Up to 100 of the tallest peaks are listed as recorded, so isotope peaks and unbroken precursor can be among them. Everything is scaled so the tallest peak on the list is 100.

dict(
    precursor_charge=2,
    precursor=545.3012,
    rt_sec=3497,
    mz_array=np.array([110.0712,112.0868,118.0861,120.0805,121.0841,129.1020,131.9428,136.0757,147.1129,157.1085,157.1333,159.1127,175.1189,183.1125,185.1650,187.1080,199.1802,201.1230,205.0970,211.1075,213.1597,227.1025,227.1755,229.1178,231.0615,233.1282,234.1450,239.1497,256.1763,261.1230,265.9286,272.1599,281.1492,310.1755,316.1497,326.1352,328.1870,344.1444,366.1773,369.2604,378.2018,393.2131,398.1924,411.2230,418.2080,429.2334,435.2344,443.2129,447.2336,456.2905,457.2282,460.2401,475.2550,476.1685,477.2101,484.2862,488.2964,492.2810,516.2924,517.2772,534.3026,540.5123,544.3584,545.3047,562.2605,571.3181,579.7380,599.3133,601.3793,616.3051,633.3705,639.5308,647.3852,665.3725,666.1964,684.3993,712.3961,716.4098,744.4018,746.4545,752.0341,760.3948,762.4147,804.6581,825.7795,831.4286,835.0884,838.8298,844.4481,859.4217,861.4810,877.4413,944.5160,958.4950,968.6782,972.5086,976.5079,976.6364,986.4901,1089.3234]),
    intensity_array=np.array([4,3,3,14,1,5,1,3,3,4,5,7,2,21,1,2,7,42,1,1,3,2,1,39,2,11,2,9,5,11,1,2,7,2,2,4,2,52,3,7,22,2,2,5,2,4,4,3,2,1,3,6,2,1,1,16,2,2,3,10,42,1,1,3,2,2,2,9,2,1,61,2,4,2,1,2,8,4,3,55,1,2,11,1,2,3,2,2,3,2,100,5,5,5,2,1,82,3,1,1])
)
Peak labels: y1 = 118.0861; y2 = 281.1492; y3 = 378.2018; y4 = 534.3026; y5 = 633.3705; y6 = 746.4545; y7 = 861.4810; y8 = 976.5079; b2 = 229.1178; b3 = 344.1444; b4 = 457.2282; b6 = 712.3961; b8 = 972.5086; y4-H2O = 516.2924; y4-NH3 = 517.2772; y7-NH3 = 844.4481; y8-H2O = 958.4950; b2-H2O = 211.1075; b3-H2O = 326.1352; a2 = 201.1230; a3 = 316.1497; a4 = 429.2334; a6 = 684.3993; a8 = 944.5160; int LV-CO = 185.1650; int LV = 213.1597; int DD = 231.0615; int PY-CO = 233.1282; int VR = 256.1763; int PY = 261.1230; int DLV = 328.1870; int LVR = 369.2604; int DDLV = 443.2129; int DLVR = 484.2862; imm(R-NH3) = 112.0868; imm(Y) = 136.0757
Assignment: LDDLVRPYV - 99%
Modified residues: none
Calculated monoisotopic mass: 1088.5866 Da
Precursor error: +1.1 ppm
Backbone bonds with an ion: 8 of 8
Species: Homo sapiens

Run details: The sample derives from Homo sapiens. Sample conditions: clinical group: histologically normal; time: adult; material: B cells; extract: basic reversed-phase peptide fractionation; method: basic reversed-phase fractionation, LTQ Orbitrap Elite; fraction: 13. Ions fragmented via HCD.